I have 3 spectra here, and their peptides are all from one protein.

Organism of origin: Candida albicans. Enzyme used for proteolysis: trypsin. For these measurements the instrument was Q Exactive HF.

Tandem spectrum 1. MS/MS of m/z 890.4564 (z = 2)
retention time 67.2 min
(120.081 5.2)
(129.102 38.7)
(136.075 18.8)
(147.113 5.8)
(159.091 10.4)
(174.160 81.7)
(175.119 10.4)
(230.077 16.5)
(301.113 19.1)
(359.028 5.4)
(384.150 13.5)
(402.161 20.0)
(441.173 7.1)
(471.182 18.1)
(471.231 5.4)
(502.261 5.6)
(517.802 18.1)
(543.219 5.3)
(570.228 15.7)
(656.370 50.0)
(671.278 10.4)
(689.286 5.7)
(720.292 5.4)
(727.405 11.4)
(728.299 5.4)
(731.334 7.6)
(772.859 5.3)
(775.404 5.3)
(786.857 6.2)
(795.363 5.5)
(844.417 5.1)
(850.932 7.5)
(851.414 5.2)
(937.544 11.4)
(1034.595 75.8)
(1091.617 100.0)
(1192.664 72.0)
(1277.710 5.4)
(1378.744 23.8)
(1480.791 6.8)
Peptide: NDATWTGPPLAPGLVDR (confident, 99%)
Fragment ions:
y(1) +R	175.119
y(6)	656.370
y(7) +A	727.405
y(9) +PL	937.544
y(10) +P	1034.595
y(10)++	517.802
y(11) +G	1091.617
y(12) +T	1192.664
y(13) +W	1378.744
b(2) +ND	230.077
b(3) +A	301.113
b(4) +T	402.161
b(6) +WT	689.286
b(4)-H2O	384.150
b(5)-H2O	570.228
b(6)-H2O	671.278
b(7)-H2O	728.299
imm. W	159.091

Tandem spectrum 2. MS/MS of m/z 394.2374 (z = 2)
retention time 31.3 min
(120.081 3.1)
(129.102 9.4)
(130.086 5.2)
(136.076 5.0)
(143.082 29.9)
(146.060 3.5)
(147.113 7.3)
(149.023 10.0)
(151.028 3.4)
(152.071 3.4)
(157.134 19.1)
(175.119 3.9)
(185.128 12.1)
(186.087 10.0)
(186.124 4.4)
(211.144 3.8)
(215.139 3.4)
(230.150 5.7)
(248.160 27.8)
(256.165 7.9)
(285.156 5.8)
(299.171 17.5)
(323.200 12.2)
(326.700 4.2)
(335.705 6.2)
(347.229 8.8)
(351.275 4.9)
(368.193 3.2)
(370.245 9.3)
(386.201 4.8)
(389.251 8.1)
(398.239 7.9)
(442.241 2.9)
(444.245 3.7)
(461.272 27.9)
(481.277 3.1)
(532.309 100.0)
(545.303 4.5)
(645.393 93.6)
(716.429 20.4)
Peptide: AALANVTK (confident, 99%)
Fragment ions:
y(1) +K	147.113
y(2) +T	248.160
y(3) +V	347.229
y(4) +N	461.272
y(5) +A	532.309
y(6) +L	645.393
y(6)++	323.200
y(7) +A	716.429
b(2) +AA	143.082
b(3) +L	256.165
y(1)-H2O	129.102
y(1)-NH3	130.086
y(2)-H2O	230.150
y(4)-NH3	444.245
internal AL-CO	157.134
internal AL	185.128
internal AN	186.087
internal ANV	285.156
internal LAN	299.171
internal ANVT	386.201
internal LANV	398.239

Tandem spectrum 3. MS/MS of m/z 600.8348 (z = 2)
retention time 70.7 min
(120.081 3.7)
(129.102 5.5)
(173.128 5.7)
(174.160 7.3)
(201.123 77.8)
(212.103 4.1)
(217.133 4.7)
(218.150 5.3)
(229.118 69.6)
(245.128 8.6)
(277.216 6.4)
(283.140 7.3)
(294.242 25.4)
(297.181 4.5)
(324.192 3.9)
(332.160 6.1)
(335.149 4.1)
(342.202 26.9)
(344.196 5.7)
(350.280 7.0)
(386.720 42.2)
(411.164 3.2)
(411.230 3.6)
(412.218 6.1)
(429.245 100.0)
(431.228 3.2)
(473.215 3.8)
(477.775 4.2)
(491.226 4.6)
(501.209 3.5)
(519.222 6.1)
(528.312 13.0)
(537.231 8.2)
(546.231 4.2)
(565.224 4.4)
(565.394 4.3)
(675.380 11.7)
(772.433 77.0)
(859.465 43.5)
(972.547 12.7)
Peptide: DLLSPFVPNAK (confident, 99%)
Fragment ions:
y(2) +AK	218.150
y(4) +PN	429.245
y(5) +V	528.312
y(6) +F	675.380
y(7)++ +P	386.720
y(8) +S	859.465
y(9) +L	972.547
b(2) +DL	229.118
b(3) +L	342.202
y(1)-H2O	129.102
y(4)-NH3	412.218
y(9)-H2O++	477.775
b(3)-H2O	324.192
a(2)	201.123
internal PN	212.103
internal PF-CO	217.133
internal PF	245.128
internal PNA	283.140
internal SPF	332.160
internal PFV	344.196
internal SPFV	431.228
imm. F	120.081

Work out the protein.
Malate synthase (MLS1, Q5APD2).

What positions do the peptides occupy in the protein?
NDATWTGPPLAPGLVDR (79-95), AALANVTK (353-360), DLLSPFVPNAK (413-423).

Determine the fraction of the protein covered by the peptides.
The protein has 551 residues and they cover 36 of them (7%).